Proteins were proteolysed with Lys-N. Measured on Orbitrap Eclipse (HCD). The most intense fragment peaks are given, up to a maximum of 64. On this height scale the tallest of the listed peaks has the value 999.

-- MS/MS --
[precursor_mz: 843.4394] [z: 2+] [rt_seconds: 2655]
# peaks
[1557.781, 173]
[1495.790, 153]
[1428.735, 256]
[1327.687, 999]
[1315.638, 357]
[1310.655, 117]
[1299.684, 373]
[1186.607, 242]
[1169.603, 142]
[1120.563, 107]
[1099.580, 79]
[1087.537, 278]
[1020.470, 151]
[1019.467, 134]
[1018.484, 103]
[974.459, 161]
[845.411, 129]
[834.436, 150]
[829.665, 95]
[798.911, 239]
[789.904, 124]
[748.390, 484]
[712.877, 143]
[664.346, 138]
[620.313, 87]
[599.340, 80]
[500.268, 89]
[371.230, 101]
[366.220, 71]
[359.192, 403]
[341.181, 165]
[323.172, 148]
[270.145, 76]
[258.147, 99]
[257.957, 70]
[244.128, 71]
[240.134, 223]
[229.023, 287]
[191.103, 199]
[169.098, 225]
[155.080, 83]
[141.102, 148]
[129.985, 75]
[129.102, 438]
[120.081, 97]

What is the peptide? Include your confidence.
  KEIEVLERGDSAPATA (0.99)

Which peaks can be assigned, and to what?
y2 191.10
y4 359.19
y9 845.41
y10 974.46
y11 1087.54
y12 1186.61
y13 1315.64
y14 1428.74
y15 1557.78
b2 258.15
b3 371.23
b4 500.27
b5 599.34
b10 1169.60
b12 1327.69
b12(2+) 664.35
b13(2+) 712.88
b14 1495.79
b14(2+) 748.39
b15(2+) 798.91
y3-H2O 244.13
y4-H2O 341.18
b2-H2O 240.13
b11-NH3(2+) 620.31
b12-NH3 1310.66
b15-H2O(2+) 789.90
a12 1299.68
precursor-H2O(2+) 834.44
AP-CO internal 141.10
AP internal 169.10
PAT internal 270.15